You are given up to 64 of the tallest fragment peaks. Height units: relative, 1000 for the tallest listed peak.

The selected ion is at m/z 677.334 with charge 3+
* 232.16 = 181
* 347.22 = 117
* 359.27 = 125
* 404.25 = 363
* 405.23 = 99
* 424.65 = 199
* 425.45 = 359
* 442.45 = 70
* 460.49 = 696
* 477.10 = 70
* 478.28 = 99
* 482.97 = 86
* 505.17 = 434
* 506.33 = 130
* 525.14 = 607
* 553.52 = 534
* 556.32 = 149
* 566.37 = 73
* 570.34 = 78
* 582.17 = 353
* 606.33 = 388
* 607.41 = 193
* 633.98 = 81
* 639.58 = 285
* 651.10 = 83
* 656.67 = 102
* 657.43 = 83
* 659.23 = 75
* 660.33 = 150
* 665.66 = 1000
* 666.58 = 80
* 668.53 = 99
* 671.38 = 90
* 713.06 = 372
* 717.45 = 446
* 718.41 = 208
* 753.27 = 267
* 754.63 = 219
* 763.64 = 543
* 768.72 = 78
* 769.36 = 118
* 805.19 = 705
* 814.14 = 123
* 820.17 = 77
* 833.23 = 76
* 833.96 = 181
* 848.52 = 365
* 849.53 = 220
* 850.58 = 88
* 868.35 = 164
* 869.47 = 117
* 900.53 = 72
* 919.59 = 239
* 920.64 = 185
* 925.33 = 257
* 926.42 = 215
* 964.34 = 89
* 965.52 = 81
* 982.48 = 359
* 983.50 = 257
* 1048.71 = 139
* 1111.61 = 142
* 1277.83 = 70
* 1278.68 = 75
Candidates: {"[+229.1629]-VIAGFMAQ[+0.9840]GGDFTTGDGR": "near certain, 99%"}
Monoisotopic mass: 2028.9778 Da
Share of listed intensity explained: 68%
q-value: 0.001
Protein: peptidylprolyl isomerase (PAPYR_6944, A0ABQ8UJG5)
Location: 63-80
Species: Paratrimastix pyriformis
Stretches of unproven order: V1-I2, A3-G4, G17-R18
What each peak is: 232.16 y2 | 347.22 y3 | 359.27 b5^2+ | 404.25 y4 | 405.23 y4 13C | 442.45 b2 | 460.49 b7^2+ | 482.97 y10-H2O^2+ | 505.17 y5 | 506.33 y5 13C | 553.52 b9^2+ | 556.32 y11^2+ | 570.34 b4 | 582.17 b10^2+ | 606.33 y6 | 607.41 y6 13C | 639.58 b11^2+ | 671.38 prec-H2O^3+ | 713.06 b12^2+ | 717.45 b5 | 718.41 b5 13C | 753.27 y7 | 754.63 b13-H2O^2+ | 763.64 b13^2+ | 805.19 b14-H2O^2+ | 814.14 b14^2+ | 848.52 b6 | 849.53 b6 13C | 868.35 y8 | 869.47 y8 13C | 919.59 b7 | 925.33 y9 | 982.48 y10 | 983.50 y10 13C | 1048.71 b8 | 1111.61 y11 | 1277.83 b11

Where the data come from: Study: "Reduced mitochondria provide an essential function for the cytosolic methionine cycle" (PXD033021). Taxon: Paratrimastix pyriformis. Digested with trypsin. Instrument: Orbitrap Fusion, CID. The fragment scans are low resolution (about ±0.5 m/z).